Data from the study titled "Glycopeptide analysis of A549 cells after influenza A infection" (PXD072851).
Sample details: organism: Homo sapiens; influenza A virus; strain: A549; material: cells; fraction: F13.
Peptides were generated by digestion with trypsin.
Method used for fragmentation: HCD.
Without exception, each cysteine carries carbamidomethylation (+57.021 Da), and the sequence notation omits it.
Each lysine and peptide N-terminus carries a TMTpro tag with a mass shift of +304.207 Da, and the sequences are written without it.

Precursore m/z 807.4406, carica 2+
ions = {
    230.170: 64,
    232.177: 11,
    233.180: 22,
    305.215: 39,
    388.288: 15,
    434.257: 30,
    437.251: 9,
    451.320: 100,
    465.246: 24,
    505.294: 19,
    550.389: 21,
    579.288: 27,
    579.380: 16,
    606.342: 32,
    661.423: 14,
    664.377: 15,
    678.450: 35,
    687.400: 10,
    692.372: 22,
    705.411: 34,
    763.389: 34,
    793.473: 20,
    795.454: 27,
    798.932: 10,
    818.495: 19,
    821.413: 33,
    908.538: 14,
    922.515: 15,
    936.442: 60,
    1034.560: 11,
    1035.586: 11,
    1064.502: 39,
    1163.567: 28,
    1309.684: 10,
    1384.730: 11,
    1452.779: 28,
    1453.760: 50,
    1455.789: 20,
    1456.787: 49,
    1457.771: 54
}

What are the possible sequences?
CNLEDQVK [good]

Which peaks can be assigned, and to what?
451.32 y1; 936.44 b5; 305.22 intact tag; 1064.50 b6; 678.45 y3; 821.41 b4; 1163.57 b7; 579.29 b2; 465.25 b1; 692.37 b3; 550.39 y2; 793.47 y4; 922.52 y5; 664.38 a3; 661.42 y3-NH3; 798.93 precursor-NH3++; 437.25 a1
Another precursor seems to contribute: EATVISEQK/2 at m/z 806.98, with 505.29 b2; 579.38 y2; 606.34 b3; 705.41 b4; 795.45 y4; 818.50 b5; 908.54 y5